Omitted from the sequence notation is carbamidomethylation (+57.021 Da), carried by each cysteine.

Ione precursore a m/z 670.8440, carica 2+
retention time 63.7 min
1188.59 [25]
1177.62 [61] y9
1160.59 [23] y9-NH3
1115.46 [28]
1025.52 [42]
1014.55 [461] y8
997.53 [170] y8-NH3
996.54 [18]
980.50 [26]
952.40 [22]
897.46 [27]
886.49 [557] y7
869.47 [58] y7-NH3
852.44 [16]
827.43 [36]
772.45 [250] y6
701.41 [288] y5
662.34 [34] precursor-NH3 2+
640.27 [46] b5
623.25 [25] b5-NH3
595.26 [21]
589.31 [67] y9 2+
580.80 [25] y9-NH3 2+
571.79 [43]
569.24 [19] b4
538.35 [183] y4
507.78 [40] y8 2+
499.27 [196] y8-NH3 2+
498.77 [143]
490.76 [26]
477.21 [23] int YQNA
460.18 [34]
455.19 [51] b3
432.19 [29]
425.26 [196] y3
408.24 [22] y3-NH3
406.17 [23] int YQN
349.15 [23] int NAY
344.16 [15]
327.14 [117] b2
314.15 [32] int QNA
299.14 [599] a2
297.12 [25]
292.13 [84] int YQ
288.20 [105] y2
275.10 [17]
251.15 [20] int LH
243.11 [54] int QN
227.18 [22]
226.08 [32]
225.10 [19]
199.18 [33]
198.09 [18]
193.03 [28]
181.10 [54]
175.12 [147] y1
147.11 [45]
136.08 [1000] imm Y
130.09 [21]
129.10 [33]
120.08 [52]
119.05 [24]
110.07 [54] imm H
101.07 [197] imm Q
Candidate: YYQNAYLHLR
Chance of being right: 99%
Formula: C63H89N17O16
Theoretical neutral mass: 1339.6673 Da
Bonds covered: 9 of 9
From protein: Alpha-2-macroglobulin-like protein 1 (A2ML1, A8K2U0)
Residues whose order the peaks leave open: none

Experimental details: Organism(s): Homo sapiens. Experimental condition: material: saliva; clinical group: healthy; fraction: 4. Digestion enzyme: trypsin. The spectra were recorded with HCD fragmentation.